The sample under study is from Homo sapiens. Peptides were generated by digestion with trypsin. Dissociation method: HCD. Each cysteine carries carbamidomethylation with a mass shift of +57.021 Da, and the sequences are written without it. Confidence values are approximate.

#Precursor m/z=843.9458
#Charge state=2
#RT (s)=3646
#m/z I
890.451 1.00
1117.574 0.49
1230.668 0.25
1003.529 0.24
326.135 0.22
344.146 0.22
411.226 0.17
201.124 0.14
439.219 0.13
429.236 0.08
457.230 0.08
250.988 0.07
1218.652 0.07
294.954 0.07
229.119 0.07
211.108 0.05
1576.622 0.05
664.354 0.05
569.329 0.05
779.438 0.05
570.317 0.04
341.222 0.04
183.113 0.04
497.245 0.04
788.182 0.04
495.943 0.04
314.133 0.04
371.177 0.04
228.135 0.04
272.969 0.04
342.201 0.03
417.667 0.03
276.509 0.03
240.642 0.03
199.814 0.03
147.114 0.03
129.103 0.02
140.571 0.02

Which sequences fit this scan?
EVDILNLPESELSTK (99%)

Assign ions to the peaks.
147.114 is y1, 664.354 is y6, 890.451 is y8, 1003.529 is y9, 1117.574 is y10, 1230.668 is y11, 229.119 is b2, 344.146 is b3, 457.230 is b4, 570.317 is b5, 129.103 is y1-H2O, 211.108 is b2-H2O, 326.135 is b3-H2O, 439.219 is b4-H2O, 779.438 is b7-H2O, 201.124 is a2, 429.236 is a4, 228.135 is LN internal, 341.222 is ILN internal

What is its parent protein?
AT-rich interactive domain-containing protein 4A (ARID4A, P29374), residues 231 to 245.

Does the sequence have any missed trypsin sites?
The peptide contains none.

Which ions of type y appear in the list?
y1, y6, y8, y9, y10 and y11.